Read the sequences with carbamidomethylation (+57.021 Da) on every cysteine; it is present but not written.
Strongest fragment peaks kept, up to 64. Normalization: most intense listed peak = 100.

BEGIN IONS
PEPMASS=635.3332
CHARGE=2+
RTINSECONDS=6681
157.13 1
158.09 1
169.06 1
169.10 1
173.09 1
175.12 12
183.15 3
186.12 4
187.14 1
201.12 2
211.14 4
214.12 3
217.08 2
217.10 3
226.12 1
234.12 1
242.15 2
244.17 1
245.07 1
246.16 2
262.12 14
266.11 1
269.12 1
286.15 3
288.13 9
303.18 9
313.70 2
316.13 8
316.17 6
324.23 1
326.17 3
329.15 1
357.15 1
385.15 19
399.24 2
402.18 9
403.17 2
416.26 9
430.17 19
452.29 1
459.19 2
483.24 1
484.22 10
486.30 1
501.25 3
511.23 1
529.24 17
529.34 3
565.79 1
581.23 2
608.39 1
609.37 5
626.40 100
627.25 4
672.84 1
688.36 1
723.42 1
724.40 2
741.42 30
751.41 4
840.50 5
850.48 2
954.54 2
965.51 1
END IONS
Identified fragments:
y1 +R: 175.12
y2 +Q: 303.18
y3 +L: 416.26
y4 +L: 529.34
y5 +P: 626.40
y5 2+: 313.70
y6 +D: 741.42
y7 +V: 840.50
y8 +N: 954.54
b2 +[Gln->pyro-Glu]-QG: 169.06
b3 +F: 316.13
b4 +N: 430.17
b5 +V: 529.24
y1-NH3: 158.09
y2-NH3: 286.15
y3-NH3: 399.24
y5-NH3: 609.37
y6-H2O: 723.42
y6-NH3: 724.40
b5-H2O: 511.23
a3: 288.13
a4: 402.18
a5: 501.25
internal PL-CO: 183.15
internal NV-CO: 186.12
internal PL: 211.14
internal NV: 214.12
internal FN-CO: 234.12
internal LQ: 242.15
internal FN: 262.12
internal PLL: 324.23
internal DPL: 326.17
internal NVD: 329.15
internal PLLQ: 452.29
Sequence: [Gln->pyro-Glu]-QGFNVDPLLQR (prob. 99%)
Modified residues: cyclisation to pyroglutamate on the N-terminus; Elemental formula: C57H88N16O17; Error: +0.4 ppm; Bonds covered: 9 of 10; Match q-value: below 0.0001; Organism: Ruegeria pomeroyi; Precursor neutral mass: 1268.652 Da

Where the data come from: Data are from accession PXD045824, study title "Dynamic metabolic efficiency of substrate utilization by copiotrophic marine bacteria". Organisms in this study: Alteromonas macleodii and Ruegeria pomeroyi DSS-3. Sample details: strain: DSS-3; material: cells; medium: glucose + acetate. Enzymatic digestion was performed using trypsin. For these measurements the instrument was Orbitrap Fusion.